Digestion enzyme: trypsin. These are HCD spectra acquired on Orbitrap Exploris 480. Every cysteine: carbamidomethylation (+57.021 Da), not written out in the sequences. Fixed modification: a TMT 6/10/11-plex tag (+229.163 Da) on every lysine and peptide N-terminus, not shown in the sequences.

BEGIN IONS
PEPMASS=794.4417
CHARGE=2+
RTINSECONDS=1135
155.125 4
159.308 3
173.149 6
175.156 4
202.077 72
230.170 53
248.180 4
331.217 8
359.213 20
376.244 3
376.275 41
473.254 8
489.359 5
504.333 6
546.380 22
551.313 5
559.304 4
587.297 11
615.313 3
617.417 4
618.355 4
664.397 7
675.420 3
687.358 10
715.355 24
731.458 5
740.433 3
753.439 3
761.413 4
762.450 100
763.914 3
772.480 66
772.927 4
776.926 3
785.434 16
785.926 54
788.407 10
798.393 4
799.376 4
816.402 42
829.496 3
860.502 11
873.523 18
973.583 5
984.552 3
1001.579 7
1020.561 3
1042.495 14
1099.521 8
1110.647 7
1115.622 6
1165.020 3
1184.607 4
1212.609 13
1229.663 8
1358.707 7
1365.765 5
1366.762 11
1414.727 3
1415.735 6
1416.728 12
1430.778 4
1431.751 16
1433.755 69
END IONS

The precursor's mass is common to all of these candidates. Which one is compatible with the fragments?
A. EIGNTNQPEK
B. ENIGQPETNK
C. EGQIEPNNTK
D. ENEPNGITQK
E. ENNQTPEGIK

E, i.e. ENNQTPEGIK. b and y ions matched in the spectrum: 5 for A, 6 for B, 4 for C, 7 for D and 17 for E.

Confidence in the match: high, 99%
Explained peaks: 772.480: y(5), 785.926: parent-NH3(2+), 230.170: whole tag, 816.402: b(5), 376.275: y(1), 715.355: b(4), 546.380: y(3), 359.213: b(1), 873.523: y(6), 785.434: parent-H2O(2+), 1042.495: b(7), 1212.609: b(9), 587.297: b(3), 788.407: a(5), 687.358: a(4), 331.217: a(1), 1099.521: b(8), 473.254: b(2), 1229.663: y(9), 1001.579: y(7), 1115.622: y(8), 489.359: y(2), 559.304: a(3), 798.393: b(5)-H2O, 799.376: b(5)-NH3, 1184.607: a(9), 984.552: y(7)-NH3, 675.420: y(4)